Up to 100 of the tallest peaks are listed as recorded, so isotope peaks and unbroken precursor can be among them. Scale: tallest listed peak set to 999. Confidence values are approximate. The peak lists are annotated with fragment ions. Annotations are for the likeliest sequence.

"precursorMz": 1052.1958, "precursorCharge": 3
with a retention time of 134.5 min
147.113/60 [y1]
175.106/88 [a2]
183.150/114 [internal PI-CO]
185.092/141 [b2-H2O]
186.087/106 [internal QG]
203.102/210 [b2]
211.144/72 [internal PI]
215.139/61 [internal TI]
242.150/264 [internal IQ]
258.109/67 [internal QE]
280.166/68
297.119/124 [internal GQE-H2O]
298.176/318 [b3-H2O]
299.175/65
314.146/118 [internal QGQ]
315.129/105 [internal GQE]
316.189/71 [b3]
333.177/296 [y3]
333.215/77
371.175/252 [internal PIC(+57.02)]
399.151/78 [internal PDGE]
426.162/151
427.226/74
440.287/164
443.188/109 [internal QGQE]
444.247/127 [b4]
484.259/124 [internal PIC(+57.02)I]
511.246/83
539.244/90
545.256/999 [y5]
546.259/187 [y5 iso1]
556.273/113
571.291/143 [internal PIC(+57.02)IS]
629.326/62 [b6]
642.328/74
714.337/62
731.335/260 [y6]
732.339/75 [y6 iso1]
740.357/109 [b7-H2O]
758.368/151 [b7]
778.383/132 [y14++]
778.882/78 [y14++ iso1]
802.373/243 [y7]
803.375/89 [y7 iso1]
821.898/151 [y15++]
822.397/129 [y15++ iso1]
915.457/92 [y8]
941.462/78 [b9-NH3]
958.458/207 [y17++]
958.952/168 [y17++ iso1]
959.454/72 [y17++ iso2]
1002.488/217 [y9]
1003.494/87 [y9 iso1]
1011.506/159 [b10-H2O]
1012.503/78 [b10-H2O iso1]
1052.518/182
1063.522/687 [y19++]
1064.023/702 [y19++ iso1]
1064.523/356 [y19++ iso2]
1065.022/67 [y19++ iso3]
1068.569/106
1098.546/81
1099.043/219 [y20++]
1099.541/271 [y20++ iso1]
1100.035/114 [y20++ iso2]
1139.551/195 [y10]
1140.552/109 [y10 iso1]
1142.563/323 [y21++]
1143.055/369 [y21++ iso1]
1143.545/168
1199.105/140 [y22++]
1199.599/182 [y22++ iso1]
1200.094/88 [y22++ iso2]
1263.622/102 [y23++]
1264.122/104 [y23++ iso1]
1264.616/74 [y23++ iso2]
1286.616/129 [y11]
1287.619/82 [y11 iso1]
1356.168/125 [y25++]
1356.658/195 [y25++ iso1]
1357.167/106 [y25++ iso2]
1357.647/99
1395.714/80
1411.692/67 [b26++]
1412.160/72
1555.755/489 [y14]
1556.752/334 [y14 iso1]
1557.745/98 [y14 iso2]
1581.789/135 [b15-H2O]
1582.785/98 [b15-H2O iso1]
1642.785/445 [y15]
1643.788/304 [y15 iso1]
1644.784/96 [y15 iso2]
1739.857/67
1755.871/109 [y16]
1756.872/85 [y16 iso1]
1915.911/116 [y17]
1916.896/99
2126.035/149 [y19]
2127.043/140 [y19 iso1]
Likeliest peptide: TTIQGQEISAPIC(+57.02)ISPTAFHSIAWPDGEK, 90%
Calculated mass: 3153.5441 Da
Precursor mass error: +6.8 ppm
Cleavages seen: 21 of 28
Taxon: Rattus norvegicus
Neutral mass: 3153.566 Da
Residues whose order the peaks leave open: G5-Q6, P11-I12, P16-A18, P25-D26, G27-E28

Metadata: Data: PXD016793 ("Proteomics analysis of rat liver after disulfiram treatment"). The sample was sourced from Rattus norvegicus. The sample: strain: Sprague-Dawley; material: liver; treatment: disulfiram; dose: 100 mg/kg body weight; medium: standard diet; time: 12 weeks. Protease for the digest: trypsin. Mass spectrometer Q Exactive, fragmentation HCD.